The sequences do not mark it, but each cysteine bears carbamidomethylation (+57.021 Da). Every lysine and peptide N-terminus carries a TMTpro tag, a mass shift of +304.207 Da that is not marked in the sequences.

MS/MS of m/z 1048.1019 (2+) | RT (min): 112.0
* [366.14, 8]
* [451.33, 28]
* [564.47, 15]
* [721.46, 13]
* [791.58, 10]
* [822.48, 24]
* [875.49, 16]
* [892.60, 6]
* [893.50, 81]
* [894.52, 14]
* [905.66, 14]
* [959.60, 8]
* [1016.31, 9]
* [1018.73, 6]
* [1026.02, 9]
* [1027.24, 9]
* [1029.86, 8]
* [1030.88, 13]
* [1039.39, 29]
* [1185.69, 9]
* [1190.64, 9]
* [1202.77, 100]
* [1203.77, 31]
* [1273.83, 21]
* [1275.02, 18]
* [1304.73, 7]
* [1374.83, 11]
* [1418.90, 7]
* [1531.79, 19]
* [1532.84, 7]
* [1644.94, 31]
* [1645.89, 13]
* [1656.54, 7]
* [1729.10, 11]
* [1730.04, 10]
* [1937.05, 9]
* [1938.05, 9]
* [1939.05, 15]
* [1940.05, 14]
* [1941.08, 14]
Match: SSNQTAPSLNNIIK
Estimated confidence: 99%
Modified residues: only the fixed ones
Chemical formula: C78[13C]14H157N21[15N]4O29
Calculated monoisotopic mass: 2094.1930 Da
Matched intensity: 77%
Bond coverage: 9 of 13
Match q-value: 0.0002
Protein: Centrosomal protein of 131 kDa (CEP131, Q9UPN4)
Stretches of unproven order: S1-Q4, P7-S8
Peak identities: {"1202.77": "y8", "893.50": "b6", "1203.77": "y8+i", "1644.94": "b13", "1039.39": "parent-H2O^2", "451.33": "y1 or a2", "822.48": "b5", "1273.83": "y9", "1531.79": "b12", "1275.02": "y9+i", "875.49": "b6-H2O", "564.47": "y2", "905.66": "y5", "894.52": "b6+i", "721.46": "b4", "1645.89": "b13+i", "1374.83": "y10", "791.58": "y4", "1185.69": "y8-NH3", "1190.64": "b9", "1532.84": "b12+i", "1418.90": "b11", "1304.73": "b10", "1018.73": "y6"}

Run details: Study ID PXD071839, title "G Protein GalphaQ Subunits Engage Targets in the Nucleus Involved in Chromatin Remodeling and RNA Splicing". The biological material was derived from Homo sapiens. Sample details: strain: HEK293A; material: cells; extract: streptavidin pulldown of biotinylated proteins; multiplexed conditions: Galphaq(Q209L)-TurboID, Galphaq(wild type)-TurboID, TurboID-CaaX control. Cleavage enzyme: trypsin. Which instrument and fragmentation? Orbitrap Fusion and CID. Fragment masses are of low resolution, good to about 0.5 m/z.